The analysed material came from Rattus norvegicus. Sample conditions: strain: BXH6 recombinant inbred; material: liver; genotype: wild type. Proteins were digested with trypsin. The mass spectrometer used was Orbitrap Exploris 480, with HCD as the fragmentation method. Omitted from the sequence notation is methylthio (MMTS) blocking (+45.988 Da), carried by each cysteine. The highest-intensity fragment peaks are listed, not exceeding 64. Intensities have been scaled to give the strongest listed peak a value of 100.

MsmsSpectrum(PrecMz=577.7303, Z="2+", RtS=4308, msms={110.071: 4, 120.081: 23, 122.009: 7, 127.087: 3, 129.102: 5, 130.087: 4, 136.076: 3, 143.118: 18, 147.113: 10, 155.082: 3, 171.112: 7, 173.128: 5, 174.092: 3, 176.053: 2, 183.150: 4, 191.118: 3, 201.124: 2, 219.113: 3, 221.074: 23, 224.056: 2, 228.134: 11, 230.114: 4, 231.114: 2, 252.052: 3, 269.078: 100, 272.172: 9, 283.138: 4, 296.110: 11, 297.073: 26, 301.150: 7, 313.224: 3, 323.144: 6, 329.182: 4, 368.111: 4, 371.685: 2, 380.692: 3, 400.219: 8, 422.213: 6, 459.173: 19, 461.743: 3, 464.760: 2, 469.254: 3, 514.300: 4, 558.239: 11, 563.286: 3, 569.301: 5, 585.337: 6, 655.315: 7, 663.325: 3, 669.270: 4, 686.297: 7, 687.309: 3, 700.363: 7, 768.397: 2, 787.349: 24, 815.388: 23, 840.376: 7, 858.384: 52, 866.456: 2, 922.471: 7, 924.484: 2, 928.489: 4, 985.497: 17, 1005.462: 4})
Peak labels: 147.113 -> y(1) | 296.110 -> y(2) | 459.173 -> y(3) | 558.239 -> y(4) | 686.297 -> y(5) | 787.349 -> y(6) | 858.384 -> y(7) | 1005.462 -> y(8) | 297.073 -> b(2) | 368.111 -> b(3) | 129.102 -> y(1)-18 | 130.087 -> y(1)-17 | 669.270 -> y(5)-17 | 840.376 -> y(7)-18 | 122.009 -> a(1) | 269.078 -> a(2) | 191.118 -> internal FA-28 | 219.113 -> internal FA | 228.134 -> internal QV | 230.114 -> internal TQ | 283.138 -> internal ATQ-18 | 301.150 -> internal ATQ | 329.182 -> internal TQV | 400.219 -> internal ATQV | 120.081 -> Imm-F | 136.076 -> Imm-Y
Assignment: CFATQVYCK
Estimated probability: 99%
Theoretical neutral mass: 1153.4429 Da
Mass error: +2.8 ppm
Share of listed intensity explained: 63%
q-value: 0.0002
Source protein: Uricase (Uox, P09118)
Residues whose order the peaks leave open: none